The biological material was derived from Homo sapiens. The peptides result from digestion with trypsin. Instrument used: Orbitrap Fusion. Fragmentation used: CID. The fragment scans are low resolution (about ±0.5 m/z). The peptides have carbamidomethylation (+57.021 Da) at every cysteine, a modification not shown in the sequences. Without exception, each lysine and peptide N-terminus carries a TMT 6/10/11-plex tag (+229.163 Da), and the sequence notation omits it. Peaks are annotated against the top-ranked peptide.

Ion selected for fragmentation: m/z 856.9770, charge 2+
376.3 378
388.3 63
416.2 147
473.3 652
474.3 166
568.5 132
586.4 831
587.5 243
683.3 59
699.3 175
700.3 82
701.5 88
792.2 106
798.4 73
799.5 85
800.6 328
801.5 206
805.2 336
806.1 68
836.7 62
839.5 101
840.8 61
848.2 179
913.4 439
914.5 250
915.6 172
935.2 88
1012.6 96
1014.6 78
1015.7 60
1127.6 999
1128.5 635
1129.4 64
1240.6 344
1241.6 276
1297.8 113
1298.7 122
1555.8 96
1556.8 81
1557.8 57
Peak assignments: [(376.3, "y1"), (473.3, "y2"), (586.4, "y3"), (701.5, "y4"), (800.6, "y5"), (915.6, "y6"), (1014.6, "y7"), (1297.8, "y10"), (416.2, "b2"), (699.3, "b5"), (798.4, "b6"), (913.4, "b7"), (1012.6, "b8"), (1127.6, "b9"), (568.5, "y3-H2O"), (388.3, "a2"), (1240.6, "y9 or b10"), (848.2, "parent-H2O++"), (474.3, "y2 isotope"), (587.5, "y3 isotope"), (700.3, "b5 isotope"), (801.5, "y5 isotope"), (914.5, "b7 isotope"), (1015.7, "y7 isotope"), (1128.5, "b9 isotope")]
Peptide: GEGPEVDVN(deam)LPK (0.99)
PTMs: deamidation on N9 | Molecular formula: C70[13C]8H127N15[15N]2O25 | Precursor mass error: -0.2 ppm | Explained intensity: 81% | Cleavages seen: 8 of 11 | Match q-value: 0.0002 | Protein's organism: Homo sapiens | Order not fixed by the main ion series: G1-E2, G3-E5